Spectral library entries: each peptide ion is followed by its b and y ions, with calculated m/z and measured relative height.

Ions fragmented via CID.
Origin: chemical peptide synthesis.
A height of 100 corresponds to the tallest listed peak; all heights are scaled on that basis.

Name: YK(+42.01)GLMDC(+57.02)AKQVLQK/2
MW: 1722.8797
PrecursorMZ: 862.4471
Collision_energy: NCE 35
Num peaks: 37
275.171 8 y2
334.176 28 b2
388.255 25 y3
391.198 40 b3
455.694 2 b7^2
487.324 20 y4
487.776 9 y8^2
491.212 1 b8^2
504.282 18 b4
545.290 2 y9^2
555.260 1 b9^2
610.810 6 y10^2
615.382 20 y5
619.289 10 b10^2
635.322 12 b5
667.352 6 y11^2
668.823 11 b11^2
695.863 68 y12^2
725.365 13 b12^2
743.477 23 y6
750.349 29 b6
780.915 42 y13^2
789.394 22 b13^2
814.515 16 y7
910.380 5 b7
974.545 71 y8
981.417 17 b8
1089.572 69 y9
1109.512 19 b9
1220.613 86 y10
1237.570 24 b10
1333.697 13 y11
1336.639 52 b11
1390.718 100 y12
1449.723 58 b12
1560.824 2 y13
1577.781 10 b13

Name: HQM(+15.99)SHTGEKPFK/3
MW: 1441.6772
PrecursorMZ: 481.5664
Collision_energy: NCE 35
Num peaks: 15
266.125 7 b2
319.129 7 b5^2
369.653 18 b6^2
391.234 4 y3
403.724 61 y7^2
462.685 25 b8^2
472.253 100 y8^2
500.192 100 b4
526.733 14 b9^2
637.251 7 b5
648.372 18 y5
648.793 43 b11^2
653.316 18 y11^2
705.393 14 y6
806.441 11 y7

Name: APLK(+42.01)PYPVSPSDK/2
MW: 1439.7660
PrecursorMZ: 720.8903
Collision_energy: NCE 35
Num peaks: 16
282.181 2 b3
446.225 6 y4
452.287 29 b4
533.257 6 y5
580.303 7 y10^2
636.845 2 y11^2
685.372 10 y12^2
712.403 5 b6
729.378 7 y7
892.441 3 y8
908.524 5 b8
989.494 100 y9
995.556 5 b9
1159.599 6 y10
1272.683 3 y11
1294.668 3 b12

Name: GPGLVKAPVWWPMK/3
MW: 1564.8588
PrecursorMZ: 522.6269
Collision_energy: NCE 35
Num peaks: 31
155.081 2 b2
212.103 3 b3
281.146 1 y4^2
312.197 3 b7^2
325.187 11 b4
360.724 14 b8^2
374.186 13 y5^2
375.206 12 y3
410.258 13 b9^2
424.255 9 b5
472.247 15 y7^2
503.298 16 b10^2
507.765 9 y8^2
552.350 2 b6
561.285 13 y4
571.813 16 y9^2
596.337 7 b11^2
621.347 89 y10^2
623.388 11 b7
644.864 2 b12^2
677.889 11 y11^2
706.400 100 y12^2
710.384 3 b13^2
720.440 2 b8
747.365 32 y5
754.926 2 y13^2
819.509 12 b9
846.433 3 y6
943.486 3 y7
1005.588 2 b10
1014.523 2 y8

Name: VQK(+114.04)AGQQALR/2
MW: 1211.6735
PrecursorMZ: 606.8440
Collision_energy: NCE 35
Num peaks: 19
175.119 5 y1
228.134 16 b2
288.203 9 y2
359.240 14 y3
427.728 2 b7^2
470.272 65 b3
487.299 21 y4
493.281 99 y8^2
541.309 41 b4
557.310 20 y9^2
598.331 100 b5
615.357 6 y5
672.379 76 y6
726.389 13 b6
743.416 98 y7
854.448 8 b7
925.485 8 b8
985.554 53 y8
1038.569 20 b9